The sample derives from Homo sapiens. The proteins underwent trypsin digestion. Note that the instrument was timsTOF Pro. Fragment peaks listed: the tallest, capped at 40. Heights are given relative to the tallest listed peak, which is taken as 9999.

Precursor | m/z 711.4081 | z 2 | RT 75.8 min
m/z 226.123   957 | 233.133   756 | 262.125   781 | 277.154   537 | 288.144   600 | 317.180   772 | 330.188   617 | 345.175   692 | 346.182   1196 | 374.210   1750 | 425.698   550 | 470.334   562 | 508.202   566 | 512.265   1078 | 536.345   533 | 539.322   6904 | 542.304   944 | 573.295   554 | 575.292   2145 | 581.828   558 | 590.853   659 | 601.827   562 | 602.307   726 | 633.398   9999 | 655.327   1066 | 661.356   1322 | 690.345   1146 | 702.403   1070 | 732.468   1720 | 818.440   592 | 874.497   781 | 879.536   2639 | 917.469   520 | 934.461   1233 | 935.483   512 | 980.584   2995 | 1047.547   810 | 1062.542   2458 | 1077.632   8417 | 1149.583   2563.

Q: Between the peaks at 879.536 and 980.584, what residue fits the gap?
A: They sit 101.048 apart, and that matches threonine (T) (residue mass 101.048).

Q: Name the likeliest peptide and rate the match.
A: VSGTPTFVPYLIK (prob. 0.99)

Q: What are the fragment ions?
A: internal YL = 277.15 | a4 = 317.18 | b4 = 345.18 | internal PYL = 374.21 | y4 = 536.35 | y9^2 = 539.32 | y5 = 633.40 | b7 = 690.35 | prec-18^2 = 702.40 | y6 = 732.47 | y7 = 879.54 | y8 = 980.58 | y9 = 1077.63

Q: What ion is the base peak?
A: m/z 633.398 is assigned as y5, that is, the last 5 residues (PYLIK), charge 1+.

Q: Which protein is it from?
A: Neuronal cell adhesion molecule (NRCAM, Q92823), residues 808 to 820.